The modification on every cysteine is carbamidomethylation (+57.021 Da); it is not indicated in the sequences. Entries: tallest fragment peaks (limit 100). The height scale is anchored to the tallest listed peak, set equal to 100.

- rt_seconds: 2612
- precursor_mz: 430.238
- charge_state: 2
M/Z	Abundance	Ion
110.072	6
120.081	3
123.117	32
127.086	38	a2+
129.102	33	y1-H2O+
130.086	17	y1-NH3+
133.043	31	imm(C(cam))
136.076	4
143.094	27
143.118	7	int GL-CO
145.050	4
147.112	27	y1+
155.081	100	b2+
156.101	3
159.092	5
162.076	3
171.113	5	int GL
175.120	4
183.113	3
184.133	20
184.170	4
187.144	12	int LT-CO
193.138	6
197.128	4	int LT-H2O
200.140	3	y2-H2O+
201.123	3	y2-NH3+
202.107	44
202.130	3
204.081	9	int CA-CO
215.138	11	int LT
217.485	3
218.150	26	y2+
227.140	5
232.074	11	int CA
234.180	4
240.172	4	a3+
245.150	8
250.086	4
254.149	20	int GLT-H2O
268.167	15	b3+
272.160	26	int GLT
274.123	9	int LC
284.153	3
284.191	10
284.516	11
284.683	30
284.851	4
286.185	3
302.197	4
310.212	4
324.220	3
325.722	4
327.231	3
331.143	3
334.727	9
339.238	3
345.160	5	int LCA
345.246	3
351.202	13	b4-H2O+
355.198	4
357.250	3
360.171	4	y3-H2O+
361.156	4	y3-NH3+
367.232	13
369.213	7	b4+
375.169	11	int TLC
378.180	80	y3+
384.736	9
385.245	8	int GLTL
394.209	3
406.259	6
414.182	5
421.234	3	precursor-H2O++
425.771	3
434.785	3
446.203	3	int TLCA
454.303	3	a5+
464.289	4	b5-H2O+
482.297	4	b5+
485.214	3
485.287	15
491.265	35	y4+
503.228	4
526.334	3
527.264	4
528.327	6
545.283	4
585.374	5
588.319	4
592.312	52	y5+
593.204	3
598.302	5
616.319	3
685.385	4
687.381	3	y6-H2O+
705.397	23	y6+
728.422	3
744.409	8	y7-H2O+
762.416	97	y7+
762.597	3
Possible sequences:
* PGLTLCAK, probability 0.99
Molecular formula: C37H66N10O11S
Monoisotopic mass: 858.4633 Da
Explained intensity: 65%
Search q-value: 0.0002
From protein: Napsin-A (NAPSA, O96009)
Species: Homo sapiens
Neutral mass: 858.461 Da
Stretches of unproven order: none

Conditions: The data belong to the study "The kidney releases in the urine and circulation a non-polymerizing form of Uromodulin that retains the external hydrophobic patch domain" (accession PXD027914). Derived from Homo sapiens. Recorded for this sample: material: urine; method: Orbitrap Exploris 480, FAIMS 3 compensation voltages, 180 min gradient. The digest was prepared with trypsin. Note that fragmentation was by HCD.